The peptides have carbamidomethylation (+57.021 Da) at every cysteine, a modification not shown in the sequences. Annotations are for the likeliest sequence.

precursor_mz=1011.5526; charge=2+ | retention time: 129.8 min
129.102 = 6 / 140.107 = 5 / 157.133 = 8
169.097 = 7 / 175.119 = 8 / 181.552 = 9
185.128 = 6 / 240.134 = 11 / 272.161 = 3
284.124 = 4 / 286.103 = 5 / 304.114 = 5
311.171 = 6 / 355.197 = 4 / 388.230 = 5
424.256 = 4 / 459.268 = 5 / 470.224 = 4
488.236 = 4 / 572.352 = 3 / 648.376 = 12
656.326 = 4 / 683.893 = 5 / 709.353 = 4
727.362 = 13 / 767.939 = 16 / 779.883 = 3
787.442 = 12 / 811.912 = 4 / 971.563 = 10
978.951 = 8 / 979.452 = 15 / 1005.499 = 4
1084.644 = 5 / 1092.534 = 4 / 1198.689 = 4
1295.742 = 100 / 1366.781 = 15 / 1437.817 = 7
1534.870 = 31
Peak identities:
* 1295.74 = y12
* 1534.87 = y15
* 767.94 = y15^2
* 1366.78 = y13
* 727.36 = b8
* 648.38 = y12^2
* 787.44 = y8
* 240.13 = PAA internal
* 971.56 = y9
* 157.13 = a2
* 175.12 = y1
* 1437.82 = y14
* 169.10 = PA internal
* 185.13 = b2
* 388.23 = y4
* 1084.64 = y10
* 459.27 = y5
* 304.11 = STD internal
* 683.89 = y13^2
* 286.10 = STD-H2O internal
* 656.33 = b7
* 488.24 = b5
* 355.20 = b4-H2O
* 470.22 = b5-H2O
* 709.35 = b8-H2O
* 284.12 = DPA internal
* 1198.69 = y11
* 272.16 = b3
* 572.35 = y6
Proposed peptides:
1. ALSTDPAAPNLK[Propionyl]SQLAAAAR (90%)
Modified residues: propionylation on K12
Formula: C87H148N26O29
Theoretical neutral mass: 2021.0906 Da
Precursor mass error: +0.0 ppm
Intensity explained: 83%
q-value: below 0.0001
Source protein: Talin-1 (TLN1, Q9Y490)
Protein's organism: Homo sapiens
Observed mass: 2021.091 Da
Order taken from the database: A1-L2, T4-D5, S13-Q14

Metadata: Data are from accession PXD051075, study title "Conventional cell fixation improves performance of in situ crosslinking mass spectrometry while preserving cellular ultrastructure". Species listed for the study: Escherichia coli and Homo sapiens. Experimental condition: strain: A549; material: cells; treatment: 4% formaldehyde fixation; dose: 1 mM labeling reagent; time: 30 min labeling; medium: Ham's F-12K with 10% FBS. Protein cleavage by trypsin. Mass spectrometer: Orbitrap Eclipse. Fragmentation method: HCD.